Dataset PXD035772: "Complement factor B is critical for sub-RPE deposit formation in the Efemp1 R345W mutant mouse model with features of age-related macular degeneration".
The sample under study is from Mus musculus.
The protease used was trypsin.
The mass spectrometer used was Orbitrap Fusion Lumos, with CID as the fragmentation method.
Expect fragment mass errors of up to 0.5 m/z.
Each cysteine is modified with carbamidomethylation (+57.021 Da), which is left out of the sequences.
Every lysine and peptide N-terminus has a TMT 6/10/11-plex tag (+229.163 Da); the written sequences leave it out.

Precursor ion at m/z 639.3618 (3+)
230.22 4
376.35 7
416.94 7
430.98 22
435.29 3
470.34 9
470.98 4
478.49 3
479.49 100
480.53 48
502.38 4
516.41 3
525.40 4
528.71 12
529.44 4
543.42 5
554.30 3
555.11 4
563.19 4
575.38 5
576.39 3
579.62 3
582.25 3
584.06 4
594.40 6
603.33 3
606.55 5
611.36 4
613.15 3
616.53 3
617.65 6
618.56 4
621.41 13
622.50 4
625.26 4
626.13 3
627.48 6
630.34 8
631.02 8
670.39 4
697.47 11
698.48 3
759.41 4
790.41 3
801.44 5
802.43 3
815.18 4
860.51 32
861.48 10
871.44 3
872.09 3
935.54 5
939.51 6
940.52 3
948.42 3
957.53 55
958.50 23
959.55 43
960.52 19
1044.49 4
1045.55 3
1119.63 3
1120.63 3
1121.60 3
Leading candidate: LVTPGYVPTEQDVLR (confident)
Modifications: only the fixed ones
Elemental formula: C84[13C]4H143N20[15N]O26
Calculated mass: 1915.0618 Da
Error: +0.9 ppm
Explained intensity: 60%
Cleavages seen: 8 of 14
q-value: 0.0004
Source protein: Guanine nucleotide-binding protein G(t) subunit alpha-1 (Gnat1, P20612)
Protein's organism: Mus musculus
Interpreted peaks: y(4) at 502.38, y(5) at 630.34, y(6) at 759.41, y(7)(2+) at 430.98, y(8) at 957.53, y(8)(2+) at 479.49, b(3) at 543.42, b(5) at 697.47, b(7) at 959.55, b(14)(2+) at 871.44, y(8)-H2O at 939.51, y(8)-H2O(2+) at 470.34, b(3)-H2O at 525.40, y(9)(2+) or b(8)(2+) at 528.71, b(6) or y(7) at 860.51, b(5)+i at 698.48, y(8)+i at 958.50, b(7)+i at 960.52